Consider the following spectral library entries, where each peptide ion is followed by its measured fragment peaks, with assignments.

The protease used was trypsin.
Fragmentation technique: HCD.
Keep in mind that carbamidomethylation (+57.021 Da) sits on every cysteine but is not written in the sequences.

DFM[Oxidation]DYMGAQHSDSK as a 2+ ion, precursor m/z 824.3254
110.071|0.124 (imm H)
120.081|0.139 (imm F)
129.103|0.282 (y(1)-H2O)
130.086|0.096 (y(1)-NH3)
136.076|0.233 (imm Y)
147.113|0.184 (y(1))
175.120|0.224
199.071|0.092
213.087|0.105
213.380|0.379
213.395|0.350
213.405|0.272
213.415|0.164
214.086|0.122
216.134|0.101 (y(2)-H2O)
234.145|0.654 (y(2))
235.108|0.818 (a(2))
263.070|0.594 (internal-M[Oxidation]D)
263.103|0.378 (b(2))
272.171|0.108
284.123|0.089
340.125|0.086 (internal-HSD)
346.140|0.193 (b(3)-CH4SO)
349.170|0.113 (y(3))
362.134|0.085
366.188|0.075
392.126|0.114 (b(3)-H2O)
410.139|0.403 (b(3))
420.122|0.073
426.133|0.216 (internal-M[Oxidation]DY)
436.204|0.355 (y(4))
438.133|0.070
461.165|0.090 (b(4)-CH4SO)
481.212|0.088
507.154|0.069 (b(4)-H2O)
525.163|0.419 (b(4))
525.222|0.075
555.255|0.129 (y(5)-H2O)
573.264|0.578 (y(5))
596.241|0.213
612.254|0.079
660.234|0.148 (a(5))
684.296|0.149 (y(6)-NH3)
688.226|0.125 (b(5))
701.326|0.164 (y(6))
709.371|0.144
727.278|0.108
772.361|0.195 (y(7))
797.426|0.077
807.404|0.072
811.370|0.156 (y(8)-H2O)
829.380|1.000 (y(8))
890.341|0.088
898.469|0.084
942.408|0.076 (y(9)-H2O)
960.422|0.692 (y(9))
962.416|0.108
1027.510|0.117
1098.551|0.145
1123.485|0.334 (y(10))
1169.594|0.211
1170.577|0.096
1220.495|0.071 (y(11)-H2O)
1238.511|0.326 (y(11))
Assignment confidence: confident, 99%